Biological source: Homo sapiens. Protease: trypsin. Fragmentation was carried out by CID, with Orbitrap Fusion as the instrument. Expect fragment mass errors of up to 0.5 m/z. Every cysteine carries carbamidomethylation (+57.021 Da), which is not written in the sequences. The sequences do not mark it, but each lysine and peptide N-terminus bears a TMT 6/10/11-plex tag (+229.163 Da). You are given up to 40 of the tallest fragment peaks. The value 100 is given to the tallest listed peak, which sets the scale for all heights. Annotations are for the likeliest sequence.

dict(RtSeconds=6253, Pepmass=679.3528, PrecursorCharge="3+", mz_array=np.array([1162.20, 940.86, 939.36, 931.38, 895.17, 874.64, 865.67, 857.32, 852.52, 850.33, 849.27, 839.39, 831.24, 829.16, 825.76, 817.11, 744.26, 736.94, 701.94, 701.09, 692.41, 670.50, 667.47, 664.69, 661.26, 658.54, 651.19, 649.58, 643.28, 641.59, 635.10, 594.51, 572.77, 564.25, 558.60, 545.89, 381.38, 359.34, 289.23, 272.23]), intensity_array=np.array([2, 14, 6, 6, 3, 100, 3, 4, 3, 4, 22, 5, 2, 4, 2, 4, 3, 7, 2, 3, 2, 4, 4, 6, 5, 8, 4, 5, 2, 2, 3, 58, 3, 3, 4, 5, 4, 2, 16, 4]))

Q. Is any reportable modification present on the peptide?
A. No.

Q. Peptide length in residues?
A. The peptide is 15 residues long.

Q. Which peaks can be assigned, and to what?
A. 289.23 = y2 +NR, 564.25 = y4 +CD, 849.27 = y7 +LTA, 839.39 = y14 2+, 359.34 = b1 +E, 381.38 = b4 2+ +VFR, 594.51 = b8 2+, 651.19 = b9 2+ +L, 736.94 = b11 2+ +TA, 817.11 = b12 2+ +C, 272.23 = y2-NH3, 874.64 = b5 or b13 2+, 850.33 = y7 isotope

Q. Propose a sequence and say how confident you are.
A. EVFRLPTDLTACDNR
Estimated confidence: secure